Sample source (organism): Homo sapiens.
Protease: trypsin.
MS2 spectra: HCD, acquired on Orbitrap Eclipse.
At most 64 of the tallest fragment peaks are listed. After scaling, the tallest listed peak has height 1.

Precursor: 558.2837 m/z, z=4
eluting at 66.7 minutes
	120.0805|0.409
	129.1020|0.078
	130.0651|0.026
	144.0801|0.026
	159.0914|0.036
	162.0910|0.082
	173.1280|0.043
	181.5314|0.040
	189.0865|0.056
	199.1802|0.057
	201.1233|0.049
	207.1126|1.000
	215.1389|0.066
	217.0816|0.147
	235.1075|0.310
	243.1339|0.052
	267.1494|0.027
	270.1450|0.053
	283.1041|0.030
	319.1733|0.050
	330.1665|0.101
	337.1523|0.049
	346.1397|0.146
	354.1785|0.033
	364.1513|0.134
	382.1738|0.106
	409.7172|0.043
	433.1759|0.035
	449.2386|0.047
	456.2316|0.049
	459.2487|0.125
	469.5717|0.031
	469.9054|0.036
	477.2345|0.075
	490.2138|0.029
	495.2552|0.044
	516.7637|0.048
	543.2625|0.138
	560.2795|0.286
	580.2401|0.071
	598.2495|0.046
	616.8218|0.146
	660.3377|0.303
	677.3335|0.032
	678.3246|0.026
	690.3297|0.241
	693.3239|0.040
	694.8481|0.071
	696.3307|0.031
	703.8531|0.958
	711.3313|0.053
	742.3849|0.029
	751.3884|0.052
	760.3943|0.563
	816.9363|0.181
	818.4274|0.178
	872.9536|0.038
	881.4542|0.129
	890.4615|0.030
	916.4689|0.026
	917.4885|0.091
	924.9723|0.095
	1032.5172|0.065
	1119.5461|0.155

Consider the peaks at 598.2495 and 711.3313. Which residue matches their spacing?
Difference 113.0818, in line with leucine or isoleucine (L/I) (residue mass 113.0841).

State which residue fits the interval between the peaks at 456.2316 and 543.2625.
The observed gap, 87.0309, agrees with the residue mass of serine (S), 87.0320.

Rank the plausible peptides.
SFFSEIISSISDVKFSHSGR, 99%

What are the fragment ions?
ion	m/z
y_3	319.1733
y_4	456.2316
y_5	543.2625
y_6	690.3297
y_7	818.4274
y_7^2+	409.7172
y_8	917.4885
y_8^2+	459.2487
y_9	1032.5172
y_9^2+	516.7637
y_10	1119.5461
y_10^2+	560.2795
y_11^2+	616.8218
y_12^2+	660.3377
y_13^2+	703.8531
y_13^3+	469.5717
y_14^2+	760.3943
y_15^2+	816.9363
y_16^2+	881.4542
y_17^2+	924.9723
b_2	235.1075
b_3	382.1738
b_5	598.2495
b_6	711.3313
y_6-17^2+	337.1523
y_13-18^2+	694.8481
y_14-18^2+	751.3884
y_16-17^2+	872.9536
y_17-17^2+	916.4689
b_5-18	580.2401
b_6-18	693.3239
a_2	207.1126
a_3	354.1785
internal IS-28	173.1280
internal SE-28	189.0865
internal IS	201.1233
internal EI-28	215.1389
internal SE	217.0816
internal EI	243.1339
internal SEI	330.1665
internal FSE-18	346.1397
internal FSE	364.1513
internal FSEI	477.2345
immonium F	120.0805
y_13^3+ M+1	469.9054

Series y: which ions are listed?
y3, y4, y5, y6, y7, y8, y9, y10, y11, y12, y13, y14, y15, y16 and y17.